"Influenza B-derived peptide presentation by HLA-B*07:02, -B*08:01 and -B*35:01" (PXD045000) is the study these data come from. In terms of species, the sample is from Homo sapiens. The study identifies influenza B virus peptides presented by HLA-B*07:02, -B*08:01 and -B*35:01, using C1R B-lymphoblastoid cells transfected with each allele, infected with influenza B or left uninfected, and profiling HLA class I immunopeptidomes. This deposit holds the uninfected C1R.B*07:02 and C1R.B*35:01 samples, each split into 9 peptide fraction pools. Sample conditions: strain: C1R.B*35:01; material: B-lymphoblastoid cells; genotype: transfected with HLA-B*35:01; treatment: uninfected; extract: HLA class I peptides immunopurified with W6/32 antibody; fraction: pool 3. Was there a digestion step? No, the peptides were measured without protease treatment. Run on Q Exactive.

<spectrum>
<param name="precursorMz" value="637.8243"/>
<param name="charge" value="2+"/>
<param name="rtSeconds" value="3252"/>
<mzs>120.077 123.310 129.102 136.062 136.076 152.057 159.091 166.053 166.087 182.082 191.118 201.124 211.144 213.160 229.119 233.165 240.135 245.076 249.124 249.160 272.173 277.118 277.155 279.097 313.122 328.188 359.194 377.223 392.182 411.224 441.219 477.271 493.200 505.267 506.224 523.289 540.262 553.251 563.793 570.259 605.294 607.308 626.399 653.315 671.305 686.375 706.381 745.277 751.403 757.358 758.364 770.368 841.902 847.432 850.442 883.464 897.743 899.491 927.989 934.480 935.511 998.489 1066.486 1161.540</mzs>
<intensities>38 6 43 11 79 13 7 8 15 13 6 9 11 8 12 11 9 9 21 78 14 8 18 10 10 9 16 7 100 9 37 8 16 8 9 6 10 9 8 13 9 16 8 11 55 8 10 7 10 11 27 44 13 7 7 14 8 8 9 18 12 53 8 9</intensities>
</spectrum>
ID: LYDLVTEKM[Oxidation]F [99%]
Calculated monoisotopic mass: 1273.6264 Da
Mass error: +6.0 ppm
Share of listed intensity explained: 59%
Protein match: Nucleotide exchange factor SIL1 (SIL1, Q9H173)
Fragment assignments: 136.076 (Imm-Y), 166.087 (y1), 201.124 (int. VT), 213.160 (int. LV), 229.119 (int. DL), 249.124 (y2-CH4SO), 249.160 (a2), 277.155 (b2), 279.097 (int. YD), 313.122 (y2), 328.188 (int. DLV), 359.194 (int. TEK), 392.182 (b3), 441.219 (y3), 477.271 (a4), 505.267 (b4), 570.259 (y4), 607.308 (y5-CH4SO), 671.305 (y5), 706.381 (y6-CH4SO), 770.368 (y6), 883.464 (y7), 998.489 (y8), 1161.540 (y9)